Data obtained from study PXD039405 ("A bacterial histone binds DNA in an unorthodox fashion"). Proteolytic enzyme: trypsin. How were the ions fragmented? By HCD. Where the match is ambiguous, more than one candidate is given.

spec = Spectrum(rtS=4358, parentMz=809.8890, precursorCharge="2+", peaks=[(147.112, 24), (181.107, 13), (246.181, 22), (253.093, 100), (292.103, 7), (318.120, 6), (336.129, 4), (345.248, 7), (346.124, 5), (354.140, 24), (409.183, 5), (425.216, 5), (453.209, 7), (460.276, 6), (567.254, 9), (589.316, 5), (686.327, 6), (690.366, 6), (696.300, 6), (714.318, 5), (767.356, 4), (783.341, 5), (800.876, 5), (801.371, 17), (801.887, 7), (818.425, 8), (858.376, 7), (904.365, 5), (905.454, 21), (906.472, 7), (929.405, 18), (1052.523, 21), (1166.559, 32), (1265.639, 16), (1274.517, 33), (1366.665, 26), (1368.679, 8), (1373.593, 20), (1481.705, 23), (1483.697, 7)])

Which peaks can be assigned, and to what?
147.11 (y(1)); 246.18 (y(2)); 345.25 (y(3)); 460.28 (y(4)); 589.32 (y(5)); 690.37 (y(6)); 818.43 (y(8)); 905.45 (y(9)); 1052.52 (y(10)); 1166.56 (y(11)); 1265.64 (y(12)); 1366.67 (y(13)); 1481.71 (y(14)); 253.09 (b(2)); 354.14 (b(3)); 453.21 (b(4)); 567.25 (b(5)); 714.32 (b(6)); 858.38 (b(8)); 929.41 (b(9)); 1274.52 (b(12)); 1373.59 (b(13)); 336.13 (b(3)-H2O); 696.30 (b(6)-H2O); 783.34 (b(7)-H2O); 425.22 (a(4)); 686.33 (a(6)); 800.88 (prec-H2O(2+)); 801.37 (prec-NH3(2+)); 346.12 (internal TED)

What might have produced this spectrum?
HDTVNFSGATEDVVK - very strong

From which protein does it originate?
Membrane protein insertase YidC (yidC, Q6MGL3, Bdellovibrio bacteriovorus), residues 230 to 244.

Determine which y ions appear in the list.
y1, y2, y3, y4, y5, y6, y8, y9, y10, y11, y12, y13 and y14.

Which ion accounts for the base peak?
m/z 253.093 = b(2); the first 2 residues (HD), charge 1+.

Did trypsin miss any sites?
There are none.